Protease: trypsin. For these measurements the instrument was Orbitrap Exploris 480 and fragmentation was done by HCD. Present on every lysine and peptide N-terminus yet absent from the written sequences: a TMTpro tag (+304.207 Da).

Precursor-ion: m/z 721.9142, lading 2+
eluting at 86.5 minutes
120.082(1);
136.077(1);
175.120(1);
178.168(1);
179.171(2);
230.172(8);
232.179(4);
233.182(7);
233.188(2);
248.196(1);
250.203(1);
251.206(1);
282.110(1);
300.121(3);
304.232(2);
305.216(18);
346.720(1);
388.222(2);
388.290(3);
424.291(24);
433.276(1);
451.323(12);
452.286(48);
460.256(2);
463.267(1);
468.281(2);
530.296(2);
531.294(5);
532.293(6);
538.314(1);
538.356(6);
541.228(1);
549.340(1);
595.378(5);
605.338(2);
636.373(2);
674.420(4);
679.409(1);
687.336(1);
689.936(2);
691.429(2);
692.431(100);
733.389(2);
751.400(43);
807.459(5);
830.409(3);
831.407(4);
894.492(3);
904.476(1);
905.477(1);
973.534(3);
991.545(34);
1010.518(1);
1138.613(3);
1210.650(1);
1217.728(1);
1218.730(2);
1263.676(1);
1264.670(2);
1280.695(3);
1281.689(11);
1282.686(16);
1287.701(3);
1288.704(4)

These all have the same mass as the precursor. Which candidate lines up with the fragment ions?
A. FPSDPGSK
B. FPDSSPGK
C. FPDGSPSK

The answer is A, FPSDPGSK. Series b and y, matched ions: 13 for A, 8 for B and 7 for C.

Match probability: 0.99
Annotation:
- y4, 692.431
- b1, 452.286
- b4, 751.400
- y7, 991.545
- a1, 424.291
- intact tag, 305.216
- y1, 451.323
- y2, 538.356
- y5, 807.459
- y3, 595.378
- y4-H2O, 674.420
- PSD internal, 300.121
- y7-H2O, 973.534
- y6, 894.492
- b3, 636.373
- b4-H2O, 733.389
- y4 2+, 346.720
- PSD-H2O internal, 282.110
- imm F, 120.082
- b6, 905.477
- b2, 549.340
- PSDPGS internal, 541.228